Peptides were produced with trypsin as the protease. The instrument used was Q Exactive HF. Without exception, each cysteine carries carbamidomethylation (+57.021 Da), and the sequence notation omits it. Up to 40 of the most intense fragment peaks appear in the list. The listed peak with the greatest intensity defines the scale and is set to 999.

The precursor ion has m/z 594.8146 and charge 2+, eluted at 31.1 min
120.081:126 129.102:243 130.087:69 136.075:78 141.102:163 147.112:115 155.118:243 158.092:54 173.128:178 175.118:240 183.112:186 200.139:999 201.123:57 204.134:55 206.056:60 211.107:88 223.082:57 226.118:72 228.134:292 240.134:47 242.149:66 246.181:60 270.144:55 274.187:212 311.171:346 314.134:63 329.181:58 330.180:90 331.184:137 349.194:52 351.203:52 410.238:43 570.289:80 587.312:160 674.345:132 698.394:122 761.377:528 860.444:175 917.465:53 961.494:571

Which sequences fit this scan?
NITVSSPSEVR
Chance of being right: 99%

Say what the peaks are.
158.092 y1-NH3+; 173.128 internal TV-CO; 175.118 y1+; 183.112 internal TV-H2O; 200.139 a2+; 201.123 internal TV; 211.107 b2-NH3+; 228.134 b2+; 274.187 y2+; 311.171 b3-H2O+; 314.134 internal PSE; 329.181 b3+; 410.238 b4-H2O+; 570.289 y5-NH3+; 587.312 y5+; 674.345 y6+; 761.377 y7+; 860.444 y8+; 961.494 y9+